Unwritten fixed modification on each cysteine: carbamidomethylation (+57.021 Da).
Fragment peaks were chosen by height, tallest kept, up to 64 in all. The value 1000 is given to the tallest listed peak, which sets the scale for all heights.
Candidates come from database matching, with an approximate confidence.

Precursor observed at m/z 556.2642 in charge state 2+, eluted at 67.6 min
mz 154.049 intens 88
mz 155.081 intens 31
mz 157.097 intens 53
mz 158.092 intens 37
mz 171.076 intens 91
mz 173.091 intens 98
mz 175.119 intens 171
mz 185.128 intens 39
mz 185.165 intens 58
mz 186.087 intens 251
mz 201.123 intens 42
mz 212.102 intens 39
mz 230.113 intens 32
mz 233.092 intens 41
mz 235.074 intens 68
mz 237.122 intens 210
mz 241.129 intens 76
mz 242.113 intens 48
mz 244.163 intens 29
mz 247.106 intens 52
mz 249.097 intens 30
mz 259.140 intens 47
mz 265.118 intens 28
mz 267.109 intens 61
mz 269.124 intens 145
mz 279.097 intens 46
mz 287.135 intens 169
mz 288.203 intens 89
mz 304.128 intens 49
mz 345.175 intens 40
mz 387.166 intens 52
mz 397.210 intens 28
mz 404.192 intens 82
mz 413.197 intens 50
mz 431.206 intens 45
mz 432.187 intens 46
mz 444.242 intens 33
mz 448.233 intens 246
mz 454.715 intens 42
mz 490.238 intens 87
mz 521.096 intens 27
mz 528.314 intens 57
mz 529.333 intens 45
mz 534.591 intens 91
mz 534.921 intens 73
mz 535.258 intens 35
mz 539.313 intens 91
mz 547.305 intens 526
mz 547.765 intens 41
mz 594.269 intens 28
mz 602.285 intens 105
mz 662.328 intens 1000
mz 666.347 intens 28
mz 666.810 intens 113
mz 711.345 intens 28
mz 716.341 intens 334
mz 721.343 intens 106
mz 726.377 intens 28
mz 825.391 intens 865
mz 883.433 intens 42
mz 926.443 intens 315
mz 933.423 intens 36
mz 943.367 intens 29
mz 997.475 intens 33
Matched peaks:
155.081	internal-AT-H2O
158.092	a3
173.091	internal-AT
175.119	y1
186.087	b3
212.102	internal-GAT-H2O
230.113	internal-GAT
237.122	internal-TY-CO
247.106	internal-TY-H2O
259.140	a4
265.118	internal-TY
269.124	b4-H2O
279.097	internal-YD
287.135	b4
288.203	y2
404.192	y6-H2O++
413.197	y6++
431.206	y3-NH3
432.187	b5-H2O
448.233	y3
454.715	y7-H2O++
490.238	y8-H2O++
547.305	y4
662.328	y5
825.391	y6
926.443	y7
997.475	y8
Ranked matches:
#1 GGATYDVCLR - 0.99
Modified residues: only the fixed ones
Elemental formula: C46H74N14O16S
Theoretical neutral mass: 1110.5128 Da
Bonds covered: 8 of 9
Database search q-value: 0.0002

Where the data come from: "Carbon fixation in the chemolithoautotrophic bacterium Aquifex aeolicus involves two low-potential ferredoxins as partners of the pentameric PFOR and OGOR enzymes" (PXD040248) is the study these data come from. The sample was sourced from Aquifex aeolicus. Conditions of this sample: strain: VF5; material: cells; medium: SME mineral medium with thiosulfate under H2/CO2; time: late exponential phase; extract: total protein extract (5% SDS), S-Trap digestion. Proteins were cut into peptides with trypsin. These are HCD spectra acquired on Q Exactive.